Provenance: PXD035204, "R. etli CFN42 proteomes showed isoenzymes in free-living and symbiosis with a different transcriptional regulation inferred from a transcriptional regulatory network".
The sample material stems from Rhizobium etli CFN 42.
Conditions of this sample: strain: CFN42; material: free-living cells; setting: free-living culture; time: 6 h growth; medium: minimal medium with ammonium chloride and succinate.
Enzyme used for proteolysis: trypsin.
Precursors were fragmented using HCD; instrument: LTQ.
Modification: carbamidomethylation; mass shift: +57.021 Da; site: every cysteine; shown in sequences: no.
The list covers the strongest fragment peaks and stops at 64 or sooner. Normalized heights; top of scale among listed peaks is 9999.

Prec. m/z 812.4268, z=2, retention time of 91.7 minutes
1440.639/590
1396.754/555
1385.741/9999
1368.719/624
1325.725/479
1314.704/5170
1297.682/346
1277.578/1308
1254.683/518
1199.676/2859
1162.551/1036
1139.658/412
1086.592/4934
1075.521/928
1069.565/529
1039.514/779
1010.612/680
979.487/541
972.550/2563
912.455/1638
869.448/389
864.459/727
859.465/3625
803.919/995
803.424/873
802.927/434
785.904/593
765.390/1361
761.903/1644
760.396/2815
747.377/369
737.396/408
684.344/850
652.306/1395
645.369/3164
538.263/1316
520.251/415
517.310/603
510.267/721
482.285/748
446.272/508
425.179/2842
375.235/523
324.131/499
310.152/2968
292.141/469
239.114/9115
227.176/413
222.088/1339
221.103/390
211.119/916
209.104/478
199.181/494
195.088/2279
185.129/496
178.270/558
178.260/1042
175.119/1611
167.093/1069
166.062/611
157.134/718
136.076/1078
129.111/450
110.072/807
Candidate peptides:
* THADLNLVDQAATVR | 0.99
Mods: none
Calculated mass: 1622.8376 Da
Mass error: +0.9 ppm
Bond coverage: 13 of 14
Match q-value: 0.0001
Protein: GDP-L-fucose synthase (nolK, Q2KC59)
Residues: 36-50
Taxon: Rhizobium etli
Neutral mass: 1622.839 Da
Residues the ladder does not order: T13-V14
Ions assigned: {"110.072": "immonium H", "175.119": "y1", "209.104": "HA internal", "211.119": "a2", "221.103": "b2-H2O", "239.114": "b2", "292.141": "b3-H2O", "310.152": "b3", "324.131": "HAD internal", "375.235": "y3", "425.179": "b4", "446.272": "y4", "510.267": "a5", "517.310": "y5", "520.251": "b5-H2O", "538.263": "b5", "645.369": "y6", "652.306": "b6", "737.396": "a7", "747.377": "b7-H2O", "760.396": "y7", "761.903": "y14 2+", "765.390": "b7", "803.424": "parent-H2O 2+", "803.919": "parent-NH3 2+", "859.465": "y8", "864.459": "b8", "972.550": "y9", "979.487": "b9", "1069.565": "y10-NH3", "1086.592": "y10", "1199.676": "y11", "1297.682": "y12-NH3", "1314.704": "y12", "1368.719": "y13-NH3", "1385.741": "y13"}